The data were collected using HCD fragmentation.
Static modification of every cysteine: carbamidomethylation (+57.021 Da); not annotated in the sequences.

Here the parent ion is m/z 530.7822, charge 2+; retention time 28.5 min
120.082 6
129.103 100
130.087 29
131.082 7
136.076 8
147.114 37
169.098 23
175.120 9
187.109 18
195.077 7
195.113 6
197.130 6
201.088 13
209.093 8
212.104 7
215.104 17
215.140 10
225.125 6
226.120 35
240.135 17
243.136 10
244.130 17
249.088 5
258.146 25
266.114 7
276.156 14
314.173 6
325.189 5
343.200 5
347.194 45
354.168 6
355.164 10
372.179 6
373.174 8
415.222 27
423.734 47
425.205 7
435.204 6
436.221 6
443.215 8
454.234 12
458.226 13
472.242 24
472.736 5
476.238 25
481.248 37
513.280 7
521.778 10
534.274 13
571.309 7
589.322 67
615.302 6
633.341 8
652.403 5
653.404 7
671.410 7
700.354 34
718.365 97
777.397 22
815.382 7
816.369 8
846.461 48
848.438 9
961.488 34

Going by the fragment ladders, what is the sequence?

With m/z 530.7822 and charge 2+, the precursor has a neutral mass of 1059.550 Da.

y series, reading in from the C-terminus, initial value water plus a proton (19.018):
y1 147.114: +128.096 = K
y2 276.156: +129.042 = E
y3 347.194: +71.038 = A
y4 476.238: +129.044 = E
y5 589.322: +113.084 = L/I
y6 718.365: +129.043 = E
y7 846.461: +128.096 = K
y8 961.488: +115.027 = D
Going from the last y ion to the whole peptide (MH+): 99.07 = V

b series read N-terminus first; origin at a proton (1.007):
b2 215.104: +214.097 = maybe D + V; order not shown
b3 343.200: +128.096 = K
b4 472.242: +129.042 = E

Peptide matched to the spectrum: VDKELEAEK, computed mass 1059.545 Da. The masses do not tell L from I, so that choice is not read from the ladders.

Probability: 99%
Annotation: 129.103 y1-H2O+; 130.087 y1-NH3+; 147.114 y1+; 187.109 a2+; 201.088 EA internal; 215.104 b2+; 215.140 EL-CO internal; 225.125 EL-H2O internal; 243.136 EL internal; 244.130 DK internal; 258.146 y2-H2O+; 276.156 y2+; 314.173 LEA internal; 325.189 b3-H2O+; 343.200 b3+; 347.194 y3+; 354.168 ELE-H2O internal; 355.164 DKE-H2O internal; 372.179 ELE internal; 373.174 DKE internal; 415.222 y7-NH3++; 423.734 y7++; 443.215 ELEA internal; 454.234 b4-H2O+; 458.226 y4-H2O+; 472.242 b4+; 472.736 y8-NH3++; 476.238 y4+; 481.248 y8++; 521.778 precursor-H2O++; 571.309 y5-H2O+; 589.322 y5+; 700.354 y6-H2O+; 718.365 y6+; 846.461 y7+; 961.488 y8+